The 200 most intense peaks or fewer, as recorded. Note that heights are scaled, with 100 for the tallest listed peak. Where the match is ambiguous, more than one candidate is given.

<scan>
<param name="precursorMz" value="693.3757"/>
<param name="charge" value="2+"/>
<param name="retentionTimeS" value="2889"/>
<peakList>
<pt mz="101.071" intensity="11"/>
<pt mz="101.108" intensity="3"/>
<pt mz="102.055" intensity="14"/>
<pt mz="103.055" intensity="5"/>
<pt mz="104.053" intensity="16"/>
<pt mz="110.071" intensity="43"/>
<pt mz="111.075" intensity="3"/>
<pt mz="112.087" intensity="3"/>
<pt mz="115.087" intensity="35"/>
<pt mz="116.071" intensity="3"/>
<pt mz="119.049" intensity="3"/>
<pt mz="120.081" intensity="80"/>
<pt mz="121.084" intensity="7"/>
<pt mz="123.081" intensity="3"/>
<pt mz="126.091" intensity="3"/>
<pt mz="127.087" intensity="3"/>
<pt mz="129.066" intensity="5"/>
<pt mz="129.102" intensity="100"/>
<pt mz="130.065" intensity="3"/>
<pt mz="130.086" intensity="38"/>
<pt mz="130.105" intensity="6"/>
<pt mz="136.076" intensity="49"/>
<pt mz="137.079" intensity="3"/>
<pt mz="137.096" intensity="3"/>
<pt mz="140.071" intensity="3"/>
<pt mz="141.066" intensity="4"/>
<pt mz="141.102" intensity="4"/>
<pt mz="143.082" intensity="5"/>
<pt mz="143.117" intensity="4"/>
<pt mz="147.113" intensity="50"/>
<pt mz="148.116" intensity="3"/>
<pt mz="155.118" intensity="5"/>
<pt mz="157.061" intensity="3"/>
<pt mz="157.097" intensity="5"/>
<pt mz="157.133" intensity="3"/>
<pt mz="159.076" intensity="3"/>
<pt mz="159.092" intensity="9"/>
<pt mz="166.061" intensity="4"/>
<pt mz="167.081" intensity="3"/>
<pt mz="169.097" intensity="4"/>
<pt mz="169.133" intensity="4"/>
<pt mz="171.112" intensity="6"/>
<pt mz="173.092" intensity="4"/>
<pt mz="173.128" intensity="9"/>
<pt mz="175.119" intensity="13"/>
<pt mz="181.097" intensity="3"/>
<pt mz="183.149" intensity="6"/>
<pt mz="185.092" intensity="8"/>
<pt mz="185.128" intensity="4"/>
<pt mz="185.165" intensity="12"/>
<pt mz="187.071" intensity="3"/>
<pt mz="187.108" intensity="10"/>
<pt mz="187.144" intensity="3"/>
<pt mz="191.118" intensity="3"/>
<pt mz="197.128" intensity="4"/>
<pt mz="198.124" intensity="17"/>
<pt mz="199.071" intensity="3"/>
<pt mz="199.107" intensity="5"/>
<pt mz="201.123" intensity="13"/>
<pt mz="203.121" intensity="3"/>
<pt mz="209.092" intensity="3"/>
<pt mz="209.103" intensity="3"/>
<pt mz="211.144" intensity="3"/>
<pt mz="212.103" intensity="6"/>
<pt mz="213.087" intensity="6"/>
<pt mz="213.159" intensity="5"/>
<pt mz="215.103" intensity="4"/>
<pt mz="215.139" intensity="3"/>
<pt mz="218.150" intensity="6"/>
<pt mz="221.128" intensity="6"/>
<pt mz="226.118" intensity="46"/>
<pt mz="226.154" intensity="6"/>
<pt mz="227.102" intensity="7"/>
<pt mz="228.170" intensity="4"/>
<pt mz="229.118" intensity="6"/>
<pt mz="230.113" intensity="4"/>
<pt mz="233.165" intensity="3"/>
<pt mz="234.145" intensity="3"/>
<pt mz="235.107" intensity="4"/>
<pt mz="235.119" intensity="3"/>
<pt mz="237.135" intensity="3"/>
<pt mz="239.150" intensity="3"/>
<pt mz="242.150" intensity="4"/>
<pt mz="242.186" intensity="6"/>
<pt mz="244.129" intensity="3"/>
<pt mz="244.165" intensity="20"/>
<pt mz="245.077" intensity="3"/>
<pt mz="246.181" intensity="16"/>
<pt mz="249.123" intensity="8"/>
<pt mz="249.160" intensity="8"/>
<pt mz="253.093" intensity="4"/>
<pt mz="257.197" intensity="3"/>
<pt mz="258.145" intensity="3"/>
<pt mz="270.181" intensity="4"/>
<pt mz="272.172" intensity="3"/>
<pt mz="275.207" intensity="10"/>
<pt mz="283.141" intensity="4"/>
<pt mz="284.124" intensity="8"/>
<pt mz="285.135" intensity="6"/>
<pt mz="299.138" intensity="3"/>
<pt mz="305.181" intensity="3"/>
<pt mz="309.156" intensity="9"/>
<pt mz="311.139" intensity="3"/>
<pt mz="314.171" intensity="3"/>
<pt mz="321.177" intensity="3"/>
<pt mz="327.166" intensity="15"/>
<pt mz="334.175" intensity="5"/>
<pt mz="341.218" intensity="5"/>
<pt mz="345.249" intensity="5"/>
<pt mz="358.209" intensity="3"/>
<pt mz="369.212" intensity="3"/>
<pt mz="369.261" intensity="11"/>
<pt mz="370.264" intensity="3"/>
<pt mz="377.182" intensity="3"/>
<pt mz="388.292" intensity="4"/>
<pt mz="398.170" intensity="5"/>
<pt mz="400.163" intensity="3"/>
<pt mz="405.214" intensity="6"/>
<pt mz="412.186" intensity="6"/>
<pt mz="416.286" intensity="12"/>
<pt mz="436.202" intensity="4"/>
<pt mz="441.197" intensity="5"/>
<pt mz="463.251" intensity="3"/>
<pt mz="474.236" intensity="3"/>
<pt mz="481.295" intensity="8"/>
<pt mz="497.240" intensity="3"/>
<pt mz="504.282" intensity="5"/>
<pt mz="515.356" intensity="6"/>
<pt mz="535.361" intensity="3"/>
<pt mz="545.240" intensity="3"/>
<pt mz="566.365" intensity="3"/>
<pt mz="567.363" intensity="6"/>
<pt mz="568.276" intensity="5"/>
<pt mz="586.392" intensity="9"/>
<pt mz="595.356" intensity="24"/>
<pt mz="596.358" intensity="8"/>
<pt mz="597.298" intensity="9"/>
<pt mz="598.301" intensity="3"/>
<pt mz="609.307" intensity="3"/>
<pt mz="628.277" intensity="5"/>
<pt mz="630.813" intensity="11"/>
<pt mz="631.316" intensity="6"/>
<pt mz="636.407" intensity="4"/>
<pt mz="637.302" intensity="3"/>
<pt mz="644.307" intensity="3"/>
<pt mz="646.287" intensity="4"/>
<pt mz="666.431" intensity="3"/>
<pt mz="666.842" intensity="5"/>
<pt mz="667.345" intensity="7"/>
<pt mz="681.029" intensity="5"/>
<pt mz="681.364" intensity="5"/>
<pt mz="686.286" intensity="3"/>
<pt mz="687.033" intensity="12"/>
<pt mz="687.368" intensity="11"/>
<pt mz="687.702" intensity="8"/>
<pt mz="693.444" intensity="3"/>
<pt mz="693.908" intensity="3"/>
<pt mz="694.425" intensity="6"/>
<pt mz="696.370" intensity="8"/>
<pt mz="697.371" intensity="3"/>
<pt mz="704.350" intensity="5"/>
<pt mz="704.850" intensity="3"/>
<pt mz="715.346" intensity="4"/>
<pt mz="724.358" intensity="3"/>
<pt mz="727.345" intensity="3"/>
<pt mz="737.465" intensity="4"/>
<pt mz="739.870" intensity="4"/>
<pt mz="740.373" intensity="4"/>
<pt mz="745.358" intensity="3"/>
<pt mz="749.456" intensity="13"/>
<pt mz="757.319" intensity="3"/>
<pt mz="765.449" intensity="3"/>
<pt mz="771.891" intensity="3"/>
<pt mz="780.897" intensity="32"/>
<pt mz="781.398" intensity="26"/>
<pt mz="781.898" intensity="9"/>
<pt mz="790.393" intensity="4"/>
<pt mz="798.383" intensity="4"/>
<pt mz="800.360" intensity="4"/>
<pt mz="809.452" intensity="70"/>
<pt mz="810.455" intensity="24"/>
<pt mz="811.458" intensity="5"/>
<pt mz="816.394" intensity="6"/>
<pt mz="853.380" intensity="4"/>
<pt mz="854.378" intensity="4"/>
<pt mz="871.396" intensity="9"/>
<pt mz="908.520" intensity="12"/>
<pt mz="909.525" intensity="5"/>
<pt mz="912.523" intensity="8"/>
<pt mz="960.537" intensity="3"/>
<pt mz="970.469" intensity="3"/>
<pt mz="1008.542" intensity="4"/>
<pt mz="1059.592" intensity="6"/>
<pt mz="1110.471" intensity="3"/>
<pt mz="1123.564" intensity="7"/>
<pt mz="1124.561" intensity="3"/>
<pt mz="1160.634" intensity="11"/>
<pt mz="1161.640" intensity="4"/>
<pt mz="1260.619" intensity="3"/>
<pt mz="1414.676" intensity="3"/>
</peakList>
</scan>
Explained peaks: 129.102 y1-H2O; 120.081 immonium F; 147.113 y1; 136.076 immonium Y; 226.118 b2; 130.086 y1-NH3; 198.124 a2; 246.181 y2; 327.166 b3; 749.456 y7; 416.286 y4; 101.071 immonium Q; 1160.634 y10; 871.396 b7; 309.156 b3-H2O; 586.392 y6; 912.523 y8; 121.084 immonium F+i; 405.214 int. YAVA; 130.105 y1-H2O+i; 412.186 int. TFY; 1059.592 y9; 515.356 y5; 345.249 y3; 398.170 int. YYA; 341.218 int. AVAV; 334.175 int. YAV; 800.360 b6; 270.181 int. VAV; 853.380 b7-H2O; 242.150 int. AVA; 854.378 b7-H2O+i; 228.170 y2-H2O; 1161.640 y10+i; 377.182 int. QTF; 101.108 immonium K; 497.240 int. YYAV; 545.240 int. FYYA; 970.469 b8; 137.079 immonium Y+i; 637.302 b5; 474.236 b4; 148.116 y1+i; 209.092 b2-NH3; 609.307 a5
Potential peptides:
1. PQTFYYAVAVVK: 0.99
Formula: C68H100N14O17 | Theoretical neutral mass: 1384.7391 Da | Error: -1.6 ppm | Explained intensity: 38% | Backbone bonds with an ion: 10 of 11 | Species: Homo sapiens | Order taken from the database: P1-Q2

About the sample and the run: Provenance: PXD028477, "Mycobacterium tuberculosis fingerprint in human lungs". The study's record names Homo sapiens and Mycobacterium tuberculosis H37Rv. Recorded for this sample: material: exhaled breath condensate; extract: total protein, trypsin digest. Proteins were subjected to digestion with trypsin. Spectrometer: Q Exactive HF-X.